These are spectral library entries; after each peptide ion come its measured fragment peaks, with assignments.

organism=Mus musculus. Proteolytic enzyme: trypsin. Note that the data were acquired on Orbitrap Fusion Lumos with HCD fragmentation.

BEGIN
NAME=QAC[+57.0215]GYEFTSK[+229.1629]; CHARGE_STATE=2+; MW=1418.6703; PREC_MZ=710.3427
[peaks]
  133.043|0.25 <imm C(cam)>
  136.076|0.24 <imm Y>
  154.097|0.18
  155.081|0.19
  172.108|0.17 <a2+>
  178.198|0.09
  178.205|0.19
  182.092|0.26 <b2-H2O+>
  183.076|0.09 <b2-NH3+>
  193.097|0.11 <int(GY-CO)>
  200.103|0.08 <b2+>
  218.059|0.20 <int(C[+57.0215]G)>
  221.092|0.06 <int(GY)>
  230.170|0.48 <cleaved tag>
  252.098|0.23
  281.124|0.07
  289.096|0.06 <int(AC[+57.0215]G)>
  293.113|0.12 <int(YE)>
  309.119|0.46
  342.123|0.09 <b3-H2O+>
  343.107|0.34 <b3-NH3+>
  353.128|0.09
  360.133|0.12 <b3+>
  376.275|0.46 <y1+>
  381.122|0.19 <int(C[+57.0215]GY)>
  399.144|0.07 <b4-H2O+>
  400.128|0.31 <b4-NH3+>
  463.308|0.71 <y2+>
  510.165|0.09 <int(C[+57.0215]GYE)>
  534.212|0.10
  535.197|0.09
  564.355|1.00 <y3+>
  691.250|0.09 <b6-H2O+>
  693.413|0.10 <y4-H2O+>
  701.336|0.21 <precursor-H2O++>
  822.454|0.31 <y5-H2O+>
  840.465|0.90 <y5+>
  1003.528|0.22 <y6+>
  1060.550|0.42 <y7+>
  1220.580|0.30 <y8+>
END
Est. probability: 99%

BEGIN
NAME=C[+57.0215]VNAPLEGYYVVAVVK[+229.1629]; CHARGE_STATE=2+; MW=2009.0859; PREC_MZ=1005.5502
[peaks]
  133.043|0.32 <a1+>
  136.076|0.17 <imm Y>
  141.102|0.10 <int(AP-CO)>
  169.097|0.10 <int(AP)>
  178.199|0.16
  178.206|0.11
  183.149|0.26 <int(PL-CO)>
  211.144|0.26 <int(PL)>
  215.085|0.14
  230.170|0.39 <cleaved tag>
  232.111|0.99 <a2+>
  260.106|0.51 <b2+>
  283.140|0.10 <int(NAP)>
  340.187|0.30 <int(PLE)>
  350.135|0.11 <int(EGY)>
  357.123|0.09 <b3-NH3+>
  374.149|0.77 <b3+>
  376.276|1.00 <y1+>
  384.155|0.15 <int(GYY)>
  397.208|0.18 <int(PLEG)>
  433.245|0.09 <int(YVVA)>
  445.187|0.26 <b4+>
  475.344|0.83 <y2+>
  483.224|0.11 <int(GYYV)>
  532.277|0.31
  560.272|0.14 <int(PLEGY)>
  574.412|0.58 <y3+>
  645.450|1.00 <y4+>
  695.339|0.18
  723.334|0.23 <int(PLEGYY)>
  744.518|0.83 <y5+>
  794.408|0.09
  822.402|0.18
  843.586|0.54 <y6+>
  921.471|0.11
  992.507|0.13
  1169.712|0.12 <y8+>
  1226.734|0.36 <y9+>
  1355.774|0.16 <y10+>
  1565.911|0.33 <y12+>
END
Est. probability: 99%

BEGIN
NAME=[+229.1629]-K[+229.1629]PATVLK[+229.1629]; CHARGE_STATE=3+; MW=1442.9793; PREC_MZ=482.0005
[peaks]
  178.202|0.18
  226.119|0.09
  230.170|1.00 <cleaved tag>
  247.197|0.10
  263.192|0.09
  280.220|0.52
  294.218|0.22 <b1++>
  364.265|0.10
  376.276|0.55 <y1+>
  402.255|0.20
  414.789|0.09
  415.290|0.11
  428.787|0.13 <b4++>
  429.288|0.14 <y6++>
  430.301|0.12
  432.311|0.08
  433.310|0.16
  464.825|0.12
  478.321|0.09 <b5++>
  478.823|0.20
  489.360|0.35 <y2+>
  505.318|0.11
  535.364|0.09
  587.428|0.18 <b1+>
  588.430|0.25 <y3+>
  608.417|0.19
  634.361|0.12
  643.935|0.34
  644.434|0.54
  645.939|0.63
  689.476|0.14 <y4+>
  690.479|0.17
  703.449|0.08
  747.445|0.12
  857.565|0.52 <y6+>
  858.568|0.78
  1128.736|0.11
  1130.733|0.12
  1134.756|0.09
  1136.750|0.18
END
Est. probability: 99%

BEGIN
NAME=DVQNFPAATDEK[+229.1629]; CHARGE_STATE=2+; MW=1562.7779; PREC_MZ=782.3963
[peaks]
  120.081|0.05 <imm F>
  141.102|0.03 <int(PA-CO)>
  169.097|0.05 <int(PA)>
  178.202|0.14
  187.108|0.21 <a2+>
  198.087|0.03
  215.103|0.09 <b2+>
  225.098|0.04
  226.082|0.08
  230.170|0.17 <cleaved tag>
  232.129|0.02
  240.134|0.03 <int(PAA)>
  243.109|0.14 <int(QN)>
  262.119|0.03 <int(NF)>
  289.155|0.04
  328.129|0.03
  343.161|0.11 <b3+>
  352.161|0.02
  370.172|0.03
  372.167|0.02
  373.151|0.04
  376.276|0.18 <y1+>
  390.177|0.04 <int(QNF)>
  412.182|0.03
  440.178|0.03 <b4-NH3+>
  457.204|0.07 <b4+>
  472.220|0.02
  487.307|0.03 <y2-H2O+>
  505.318|0.28 <y2+>
  559.251|0.03
  604.272|0.08 <b5+>
  620.345|0.14 <y3+>
  721.392|0.21 <y4+>
  792.429|0.21 <y5+>
  863.466|0.15 <y6+>
  916.491|0.02
  942.508|0.08 <y7-H2O+>
  960.518|1.00 <y7+>
  1107.586|0.07 <y8+>
  1221.629|0.05 <y9+>
END
Est. probability: 99%

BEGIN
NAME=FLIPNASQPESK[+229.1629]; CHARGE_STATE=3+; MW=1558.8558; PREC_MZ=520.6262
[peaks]
  120.081|0.30 <imm F>
  178.204|0.24
  184.108|0.06 <int(PN-CO)>
  186.087|0.03 <int(NA)>
  198.088|0.03 <int(SQ-H2O)>
  199.108|0.14 <int(PE-CO)>
  212.103|0.36 <int(PN)>
  216.098|0.04 <int(SQ)>
  227.103|0.07 <int(PE)>
  230.170|0.17 <cleaved tag>
  233.165|0.44 <a2+>
  261.160|0.36 <b2+>
  283.140|0.28 <int(PNA)>
  325.151|0.04
  335.136|0.09
  336.200|0.08 <y4-H2O++>
  345.206|0.15 <y4++>
  352.162|0.16
  353.146|0.03
  370.173|0.08 <int(PNAS)>
  374.244|0.04 <b3+>
  376.276|0.29 <y1+>
  387.199|0.06
  463.308|0.79 <y2+>
  473.329|0.03
  479.776|0.04
  480.221|0.06
  481.205|0.04
  489.360|0.04
  498.232|0.06 <int(PNASQ)>
  532.797|0.04
  574.340|0.12 <y3-H2O+>
  592.351|0.38 <y3+>
  603.448|0.04
  653.382|0.03
  671.394|0.06 <y4-H2O+>
  689.403|1.00 <y4+>
  800.435|0.09 <y5-NH3+>
  904.494|0.05 <y6+>
  957.538|0.04
END
Est. probability: 99%

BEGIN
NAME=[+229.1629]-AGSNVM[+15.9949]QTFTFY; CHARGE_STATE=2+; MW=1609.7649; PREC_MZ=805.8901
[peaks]
  120.081|0.47 <imm F>
  136.076|0.05 <imm Y>
  178.200|0.07
  182.081|0.05 <y1+>
  212.103|0.08
  221.129|0.34 <int(TF-CO)>
  230.170|0.12 <cleaved tag>
  231.113|0.09 <int(TF-H2O)>
  249.123|0.11 <int(TF)>
  276.101|0.09 <int(M[+15.9949]Q)>
  301.208|0.05 <b1+>
  329.150|0.09 <y2+>
  329.690|0.08
  332.161|0.07
  359.139|0.06
  376.276|0.08
  379.722|0.07
  403.208|0.09
  435.238|0.07
  445.261|0.07 <b3+>
  476.757|0.09
  485.762|0.06
  508.756|0.06
  517.761|0.08
  531.309|0.07 <a4+>
  559.304|0.76 <b4+>
  630.378|0.39 <a5+>
  658.373|1.00 <b5+>
  741.410|0.30 <b6-CH4SO+>
  758.436|0.06
  841.473|0.08
  869.468|0.20 <b7-CH4SO+>
  905.470|0.05 <a7+>
  933.466|0.18 <b7+>
  942.520|0.05
  952.505|0.06
  970.515|0.11 <b8-CH4SO+>
  1016.503|0.06 <b8-H2O+>
  1034.513|0.08 <b8+>
  1200.620|0.05
END
Est. probability: 99%